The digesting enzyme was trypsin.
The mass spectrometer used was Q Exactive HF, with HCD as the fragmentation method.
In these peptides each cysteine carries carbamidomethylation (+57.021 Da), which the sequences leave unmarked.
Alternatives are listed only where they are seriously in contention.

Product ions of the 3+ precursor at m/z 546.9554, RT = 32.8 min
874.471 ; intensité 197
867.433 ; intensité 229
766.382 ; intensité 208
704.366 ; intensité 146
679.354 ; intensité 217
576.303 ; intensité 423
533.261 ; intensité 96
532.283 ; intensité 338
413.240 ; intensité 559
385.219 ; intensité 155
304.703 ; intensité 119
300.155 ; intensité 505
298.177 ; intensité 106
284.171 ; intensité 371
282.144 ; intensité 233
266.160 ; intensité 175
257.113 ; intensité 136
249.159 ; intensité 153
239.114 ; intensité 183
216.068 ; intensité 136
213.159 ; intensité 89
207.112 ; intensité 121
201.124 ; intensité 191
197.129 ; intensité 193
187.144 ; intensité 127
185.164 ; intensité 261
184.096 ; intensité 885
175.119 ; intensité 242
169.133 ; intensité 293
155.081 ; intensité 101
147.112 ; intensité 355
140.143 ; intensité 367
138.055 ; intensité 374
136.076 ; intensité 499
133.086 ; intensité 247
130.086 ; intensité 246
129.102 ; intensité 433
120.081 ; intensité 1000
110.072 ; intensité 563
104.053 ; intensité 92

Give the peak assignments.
{"147.112": "y1 +K", "284.171": "y2 +H", "385.219": "y3 +T", "532.283": "y4 +F", "679.354": "y5 +F", "766.382": "y6 +S", "867.433": "y7 +T", "300.155": "b2 +AK[+100.0160]", "413.240": "b3 +L", "576.303": "b4 +Y", "129.102": "y1-H2O", "130.086": "y1-NH3", "266.160": "y2-H2O", "282.144": "b2-H2O", "169.133": "internal PV-CO", "197.129": "internal PV", "201.124": "internal VT", "239.114": "internal TH", "298.177": "internal PVT", "110.072": "immonium H", "120.081": "immonium F", "136.076": "immonium Y"}

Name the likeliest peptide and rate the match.
AK[+100.0160]LYPVTSFFTHK
P(correct): 0.99
Runners-up: none found

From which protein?
Pyruvate dehydrogenase phosphatase regulatory subunit, mitochondrial (Pdpr, Q7TSQ8), residues 852 to 864.

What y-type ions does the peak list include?
y1, y2, y3, y4, y5, y6 and y7.